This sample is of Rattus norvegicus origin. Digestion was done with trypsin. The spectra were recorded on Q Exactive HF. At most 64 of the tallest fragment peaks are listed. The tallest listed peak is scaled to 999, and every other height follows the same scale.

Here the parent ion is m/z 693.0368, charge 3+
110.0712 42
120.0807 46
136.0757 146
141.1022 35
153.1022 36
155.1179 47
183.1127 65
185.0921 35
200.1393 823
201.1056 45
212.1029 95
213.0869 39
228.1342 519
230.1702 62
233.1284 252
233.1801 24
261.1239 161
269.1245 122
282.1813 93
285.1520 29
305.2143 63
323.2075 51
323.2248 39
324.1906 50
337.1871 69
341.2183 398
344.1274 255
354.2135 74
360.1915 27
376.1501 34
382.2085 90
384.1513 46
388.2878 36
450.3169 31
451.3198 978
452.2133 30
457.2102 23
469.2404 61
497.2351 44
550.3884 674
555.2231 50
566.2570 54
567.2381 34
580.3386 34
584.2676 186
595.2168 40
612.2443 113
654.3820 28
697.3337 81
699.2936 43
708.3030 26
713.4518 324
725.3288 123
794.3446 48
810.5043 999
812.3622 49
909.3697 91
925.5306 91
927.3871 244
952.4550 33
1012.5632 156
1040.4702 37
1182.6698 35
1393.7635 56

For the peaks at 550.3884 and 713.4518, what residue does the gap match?
The observed gap, 163.0634, agrees with the residue mass of tyrosine (Y), 163.0633.

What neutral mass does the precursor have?
Taking the proton mass 1.00728 off the m/z and then multiplying by 3 gives 2076.089 Da.

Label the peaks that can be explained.
y1 +K[+304.2071]: 451.3198
y2 +V: 550.3884
y3 +Y: 713.4518
y4 +P: 810.5043
y5 +D: 925.5306
y6 +S: 1012.5632
y8 +GL: 1182.6698
y10 +PN: 1393.7635
b2 +NL: 228.1342
b3 +I: 341.2183
b9: 952.4550
b3-H2O: 323.2075
b3-NH3: 324.1906
a2: 200.1393
internal DP-CO: 185.0921
internal PN: 212.1029
internal DP: 213.0869
internal PY-CO: 233.1284
internal PY: 261.1239
internal PNG: 269.1245
internal PMD: 344.1274
internal PYV: 360.1915
internal DPY: 376.1501
internal PNGL: 382.2085
internal DPNG: 384.1513
internal IPMD: 457.2102
internal PNGLS: 469.2404
internal PMDPN: 555.2231
internal PNGLSD: 584.2676
internal PMDPNG: 612.2443
Imm-Y: 136.0757
intact tag: 305.2143

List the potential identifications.
NLIPMDPNGLSDPYVK[+304.2071] - almost certain, 99%

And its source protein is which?
Protein kinase C alpha type (Prkca, P05696), residues 182 to 197; it is shared, with other genes numbering 1.